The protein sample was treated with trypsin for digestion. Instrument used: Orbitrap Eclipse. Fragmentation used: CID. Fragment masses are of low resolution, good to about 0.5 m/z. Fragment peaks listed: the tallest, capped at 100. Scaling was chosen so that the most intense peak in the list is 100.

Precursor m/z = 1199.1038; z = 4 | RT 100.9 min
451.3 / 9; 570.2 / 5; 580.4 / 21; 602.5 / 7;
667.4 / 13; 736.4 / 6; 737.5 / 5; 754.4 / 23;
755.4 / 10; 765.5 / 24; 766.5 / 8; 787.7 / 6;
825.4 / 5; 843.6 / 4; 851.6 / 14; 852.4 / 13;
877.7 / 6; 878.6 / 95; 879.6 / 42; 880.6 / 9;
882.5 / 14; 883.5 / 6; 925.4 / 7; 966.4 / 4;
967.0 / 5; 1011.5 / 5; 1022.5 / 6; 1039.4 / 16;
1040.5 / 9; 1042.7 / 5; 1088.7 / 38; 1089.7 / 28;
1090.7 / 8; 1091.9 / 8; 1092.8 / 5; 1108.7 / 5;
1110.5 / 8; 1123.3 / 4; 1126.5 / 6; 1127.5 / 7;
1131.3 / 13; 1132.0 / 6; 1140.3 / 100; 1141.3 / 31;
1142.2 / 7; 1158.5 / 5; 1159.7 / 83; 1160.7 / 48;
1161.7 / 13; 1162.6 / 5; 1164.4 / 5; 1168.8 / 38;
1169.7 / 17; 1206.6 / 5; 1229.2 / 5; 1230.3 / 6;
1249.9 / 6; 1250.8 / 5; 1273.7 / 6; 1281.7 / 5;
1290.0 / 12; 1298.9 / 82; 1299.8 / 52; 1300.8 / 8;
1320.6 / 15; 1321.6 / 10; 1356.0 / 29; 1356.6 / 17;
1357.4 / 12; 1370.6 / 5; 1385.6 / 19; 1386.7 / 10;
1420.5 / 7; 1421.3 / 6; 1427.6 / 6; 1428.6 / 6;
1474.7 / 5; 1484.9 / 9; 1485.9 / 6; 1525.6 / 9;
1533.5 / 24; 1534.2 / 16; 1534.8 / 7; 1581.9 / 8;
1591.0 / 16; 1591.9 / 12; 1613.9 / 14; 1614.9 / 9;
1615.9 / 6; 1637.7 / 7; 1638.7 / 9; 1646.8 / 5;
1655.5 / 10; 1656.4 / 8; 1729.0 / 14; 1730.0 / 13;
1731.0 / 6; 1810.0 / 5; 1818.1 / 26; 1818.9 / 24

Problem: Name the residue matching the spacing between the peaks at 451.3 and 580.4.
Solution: The residue mass of glutamate (E) is 129.0, which matches the gap of 129.1.

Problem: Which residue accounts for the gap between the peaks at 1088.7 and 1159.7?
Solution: Gap of 71.0 observed, consistent with residue mass 71.0 for alanine (A).

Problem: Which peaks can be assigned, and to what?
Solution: y_1 = 451.3 | y_2 = 580.4 | y_3 = 667.4 | y_4 = 754.4 | y_5 = 825.4 | y_6 = 882.5 | y_7 = 1011.5 | y_8 = 1126.5 | y_9 = 1273.7 | y_10 = 1386.7 | y_19(2+) = 1140.3 | y_20(2+) = 1168.8 | y_22(2+) = 1298.9 | y_23(2+) = 1356.0 | y_26(2+) = 1533.5 | y_27(2+) = 1591.0 | y_28(2+) = 1655.5 | y_31(2+) = 1818.1 | b_3 = 602.5 | b_4 = 765.5 | b_5 = 878.6 | b_7 = 1088.7 | b_8 = 1159.7 | b_12 = 1613.9 | b_13 = 1729.0 | y_4-H2O = 736.4 | b_11 or y_25(2+) = 1484.9 | y_4 isotope = 755.4 | b_4 isotope = 766.5 | b_5 isotope = 879.6 | y_6 isotope = 883.5 | b_7 isotope = 1089.7 | b_8 isotope = 1160.7 | b_12 isotope = 1614.9 | b_13 isotope = 1730.0

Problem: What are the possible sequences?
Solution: [TMTpro]-ALLYLPIAPEVEDPEENPYGPPPDAVQTSLM[Oxidation]DEGASSEK[TMTpro] (confident, 99%)

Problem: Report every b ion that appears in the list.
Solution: b3, b4, b5, b7, b8, b12 and b13.

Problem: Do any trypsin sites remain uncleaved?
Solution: The peptide contains none.

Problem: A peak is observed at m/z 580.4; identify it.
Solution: m/z 580.4 represents y_2, namely the last 2 residues (EK), charge 1+.